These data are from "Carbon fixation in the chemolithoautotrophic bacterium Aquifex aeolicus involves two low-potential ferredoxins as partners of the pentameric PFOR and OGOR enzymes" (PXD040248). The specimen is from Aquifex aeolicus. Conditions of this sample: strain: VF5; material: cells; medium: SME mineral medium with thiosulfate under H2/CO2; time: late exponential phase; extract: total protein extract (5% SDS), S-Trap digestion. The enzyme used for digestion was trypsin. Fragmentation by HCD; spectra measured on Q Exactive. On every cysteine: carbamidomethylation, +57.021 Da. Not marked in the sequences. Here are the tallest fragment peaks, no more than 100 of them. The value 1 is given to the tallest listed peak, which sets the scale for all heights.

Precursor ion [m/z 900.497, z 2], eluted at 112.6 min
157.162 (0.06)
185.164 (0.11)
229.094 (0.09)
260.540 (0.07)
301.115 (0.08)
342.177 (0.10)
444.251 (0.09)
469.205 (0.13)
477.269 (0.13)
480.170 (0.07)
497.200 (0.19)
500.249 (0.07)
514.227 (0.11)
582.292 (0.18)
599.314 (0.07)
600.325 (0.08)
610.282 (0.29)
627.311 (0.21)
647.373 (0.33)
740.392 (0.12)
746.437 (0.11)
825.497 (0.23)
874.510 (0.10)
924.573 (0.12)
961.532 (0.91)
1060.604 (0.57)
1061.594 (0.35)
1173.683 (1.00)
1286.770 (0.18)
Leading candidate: VGENNILVSQVGLSGSVK
Probability correct: 0.90
Mods: none
Molecular formula: C77H134N22O27
Theoretical neutral mass: 1798.9789 Da
Source protein: UDP-3-O-acylglucosamine N-acyltransferase (lpxD, O66817)
Position in protein: 237-254
Organism: Aquifex aeolicus
Ions assigned:
  229.09 internal NN
  301.12 internal GEN
  342.18 internal NNI
  477.27 y(5)
  497.20 b(5)-NH3
  514.23 b(5)
  599.31 a(6)
  610.28 b(6)-NH3
  627.31 b(6)
  647.37 y(7)
  740.39 b(7)
  746.44 y(8)
  874.51 y(9)
  961.53 y(10)
  1060.60 y(11)
  1173.68 y(12)
  1286.77 y(13)